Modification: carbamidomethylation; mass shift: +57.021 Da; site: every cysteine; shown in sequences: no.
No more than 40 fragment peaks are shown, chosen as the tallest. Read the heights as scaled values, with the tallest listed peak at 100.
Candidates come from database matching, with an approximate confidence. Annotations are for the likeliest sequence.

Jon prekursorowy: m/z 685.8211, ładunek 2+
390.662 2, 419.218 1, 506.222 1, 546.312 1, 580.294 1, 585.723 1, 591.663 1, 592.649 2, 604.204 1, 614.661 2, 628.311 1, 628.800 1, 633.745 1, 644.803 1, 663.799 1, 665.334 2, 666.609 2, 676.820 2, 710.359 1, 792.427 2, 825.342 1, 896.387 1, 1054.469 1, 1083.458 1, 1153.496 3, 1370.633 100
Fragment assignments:
628.31  y_12++
825.34  b_7+
896.39  b_8+
1153.50  b_11+
676.82  p-H2O++
1370.63  p+
Hits:
  DRDGAFYAGEAAK (90%)
Formula: C59H87N17O21
Calculated mass: 1369.6262 Da
Bond coverage: 4 of 12
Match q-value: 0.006
Protein: Hydrolase, nudix family (CCNA_02407, A0A0H3CAK3)
Position in protein: 94-106
Organism: Caulobacter vibrioides
Neutral mass: 1369.628 Da

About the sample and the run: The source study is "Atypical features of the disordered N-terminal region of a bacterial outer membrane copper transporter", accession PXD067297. Species: Caulobacter vibrioides NA1000. Recorded for this sample: strain: NA1000; medium: PYE. Proteolysis was carried out with trypsin. Acquired on timsTOF Pro.